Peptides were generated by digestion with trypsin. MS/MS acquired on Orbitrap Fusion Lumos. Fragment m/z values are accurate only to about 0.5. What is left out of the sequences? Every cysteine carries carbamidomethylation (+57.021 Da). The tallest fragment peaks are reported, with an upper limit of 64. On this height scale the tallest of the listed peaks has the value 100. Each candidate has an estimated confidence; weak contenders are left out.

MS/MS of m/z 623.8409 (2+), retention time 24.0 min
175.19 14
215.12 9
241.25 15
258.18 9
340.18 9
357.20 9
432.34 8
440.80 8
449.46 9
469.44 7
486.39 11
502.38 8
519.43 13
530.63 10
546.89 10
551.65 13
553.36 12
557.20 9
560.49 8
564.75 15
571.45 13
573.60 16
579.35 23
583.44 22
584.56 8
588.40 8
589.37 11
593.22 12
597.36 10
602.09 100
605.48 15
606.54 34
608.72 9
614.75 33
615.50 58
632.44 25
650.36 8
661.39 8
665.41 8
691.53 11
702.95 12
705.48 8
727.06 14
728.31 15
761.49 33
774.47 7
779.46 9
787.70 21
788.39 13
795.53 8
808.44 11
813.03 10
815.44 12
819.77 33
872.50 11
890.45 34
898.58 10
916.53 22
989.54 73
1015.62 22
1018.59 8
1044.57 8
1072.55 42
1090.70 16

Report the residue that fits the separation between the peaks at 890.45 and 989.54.
A difference of 99.09 is observed; it matches valine (V), residue mass 99.07.

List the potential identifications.
TRVEEISTVGR (confidence 0.99)

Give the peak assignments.
y1 = 175.19, y4 = 432.34, y5 = 519.43, y6 = 632.44, y7 = 761.49, y8 = 890.45, y9 = 989.54, y10(2+) = 573.60, b2 = 258.18, b3 = 357.20, b4 = 486.39, b6 = 728.31, b7 = 815.44, b8 = 916.53, b9 = 1015.62, b10 = 1072.55, y5-NH3 = 502.38, y8-H2O = 872.50, b2-NH3 = 241.25, b3-NH3 = 340.18, b4-NH3 = 469.44, b5-H2O = 597.36, b8-H2O = 898.58, a10 = 1044.57, precursor-H2O(2+) = 614.75

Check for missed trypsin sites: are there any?
No cut occurred after R2, so the count is 1.

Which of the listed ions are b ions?
b2, b3, b4, b6, b7, b8, b9 and b10.

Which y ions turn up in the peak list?
y1, y4, y5, y6, y7, y8, y9 and y10.